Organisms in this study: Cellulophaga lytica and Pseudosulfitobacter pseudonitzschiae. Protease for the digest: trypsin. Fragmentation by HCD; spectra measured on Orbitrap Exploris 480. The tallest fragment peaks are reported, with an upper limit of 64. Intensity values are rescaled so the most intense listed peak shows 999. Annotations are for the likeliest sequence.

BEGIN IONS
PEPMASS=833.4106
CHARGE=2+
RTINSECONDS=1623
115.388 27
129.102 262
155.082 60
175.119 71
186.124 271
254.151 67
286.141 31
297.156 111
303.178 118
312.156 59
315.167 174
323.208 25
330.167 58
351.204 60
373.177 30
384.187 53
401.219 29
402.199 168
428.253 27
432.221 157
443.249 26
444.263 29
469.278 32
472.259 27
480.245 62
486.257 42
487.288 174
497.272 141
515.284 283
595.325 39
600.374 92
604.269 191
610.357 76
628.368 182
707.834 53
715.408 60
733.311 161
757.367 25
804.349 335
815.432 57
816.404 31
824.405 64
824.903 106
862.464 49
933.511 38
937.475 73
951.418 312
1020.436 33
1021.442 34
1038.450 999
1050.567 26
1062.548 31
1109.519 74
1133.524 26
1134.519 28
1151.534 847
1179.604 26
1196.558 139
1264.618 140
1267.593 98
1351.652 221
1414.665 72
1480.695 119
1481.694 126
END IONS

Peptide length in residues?
15 residues long.

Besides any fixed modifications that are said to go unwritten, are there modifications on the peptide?
No modification to report.

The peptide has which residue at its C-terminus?
Arginine (R)

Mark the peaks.
175.12: y1
303.18: y2
432.22: y3
604.27: y5
733.31: y6
804.35: y7
951.42: y8
1038.45: y9
1151.53: y10
1264.62: y11
1351.65: y12
1480.70: y13
186.12: b2
315.17: b3
402.20: b4
515.28: b5
628.37: b6
862.46: b8
933.51: b9
1062.55: b10
1020.44: y9-18
1133.52: y10-18
297.16: b3-18
384.19: b4-18
497.27: b5-18
610.36: b6-18
487.29: a5
600.37: a6
824.41: precursor-18^2
824.90: precursor-17^2
312.16: ESI-18 internal
330.17: ESI internal
443.25: ESII internal
1021.44: y9-18+i
1134.52: y10-18+i
1481.69: y13+i

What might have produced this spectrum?
1. GKESIISFAEGDEQR, 99%